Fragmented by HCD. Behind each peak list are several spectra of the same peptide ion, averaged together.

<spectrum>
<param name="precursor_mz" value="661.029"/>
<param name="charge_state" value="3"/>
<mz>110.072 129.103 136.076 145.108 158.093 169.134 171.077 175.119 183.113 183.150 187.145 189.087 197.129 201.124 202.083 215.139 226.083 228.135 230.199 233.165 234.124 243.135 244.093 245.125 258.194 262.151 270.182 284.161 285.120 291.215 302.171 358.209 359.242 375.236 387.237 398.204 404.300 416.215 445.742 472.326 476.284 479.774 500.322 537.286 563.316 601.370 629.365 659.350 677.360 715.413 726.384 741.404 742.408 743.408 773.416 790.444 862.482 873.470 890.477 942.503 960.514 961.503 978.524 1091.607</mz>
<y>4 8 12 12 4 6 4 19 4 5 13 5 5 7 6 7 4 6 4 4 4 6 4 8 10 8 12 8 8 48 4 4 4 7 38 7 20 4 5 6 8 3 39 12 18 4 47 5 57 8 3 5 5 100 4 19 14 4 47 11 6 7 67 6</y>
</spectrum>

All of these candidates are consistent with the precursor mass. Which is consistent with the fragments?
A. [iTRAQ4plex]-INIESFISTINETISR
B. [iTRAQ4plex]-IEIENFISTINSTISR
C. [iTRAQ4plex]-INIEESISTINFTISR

Best fit: B

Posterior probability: 99%
Fragment matches:
175.119 y(1)
262.151 y(2)
375.236 y(3)
476.284 y(4)
563.316 y(5)
677.360 y(6)
790.444 y(7)
978.524 y(9)
1091.607 y(10)
258.194 b(1)
387.237 b(2)
500.322 b(3)
629.365 b(4)
743.408 b(5)
890.477 b(6)
158.093 y(1)-NH3
245.125 y(2)-NH3
358.209 y(3)-NH3
659.350 y(6)-H2O
773.416 y(7)-NH3
960.514 y(9)-H2O
961.503 y(9)-NH3
726.384 b(5)-NH3
230.199 a(1)
359.242 a(2)
472.326 a(3)
601.370 a(4)
715.413 a(5)
862.482 a(6)
171.077 ST-H2O internal
183.113 IS-H2O internal
187.145 TI-CO internal
189.087 ST internal
197.129 TI-H2O internal
201.124 IS internal
202.083 NS internal
215.139 TI internal
226.083 EN-H2O internal
228.135 IN internal
243.135 EI internal
244.093 EN internal
284.161 IST-H2O internal
302.171 IST internal
416.215 STIN internal
145.108 intact tag